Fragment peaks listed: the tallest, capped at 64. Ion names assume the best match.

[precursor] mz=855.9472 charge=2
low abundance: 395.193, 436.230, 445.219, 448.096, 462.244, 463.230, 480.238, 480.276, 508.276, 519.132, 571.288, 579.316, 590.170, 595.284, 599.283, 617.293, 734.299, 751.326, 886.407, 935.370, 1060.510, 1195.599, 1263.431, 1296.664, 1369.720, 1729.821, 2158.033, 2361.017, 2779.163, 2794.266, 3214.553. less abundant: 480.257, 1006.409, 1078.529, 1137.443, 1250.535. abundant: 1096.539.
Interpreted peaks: y4 (480.257), y5 +D (595.284), y8 +GYA (886.407), y10 +PI (1096.539), y11 +V (1195.599), y12 +T (1296.664), y4-H2O (462.244), y4-NH3 (463.230), y10-H2O (1078.529), int. PIGYAD (617.293)
Proposed peptides: {"ETIATVPIGYADGFTR": "very likely, 90%"}
Elemental formula: C77H119N19O25
Theoretical neutral mass: 1709.8625 Da
Precursor error: +10.2 ppm
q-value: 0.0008
Taxon: Clostridioides difficile
Precursor neutral mass: 1709.880 Da
Order not fixed by the main ion series: E1-A4, P7-I8, G9-A11, G13-R16

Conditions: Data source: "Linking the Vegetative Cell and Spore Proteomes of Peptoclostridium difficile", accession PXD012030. The material is from Clostridioides difficile 630. Sample details: strain: 630; method: 15N metabolic labelling; ZIC-HILIC fractionation; nanoLC FT-ICR MS/MS. The protease here was trypsin.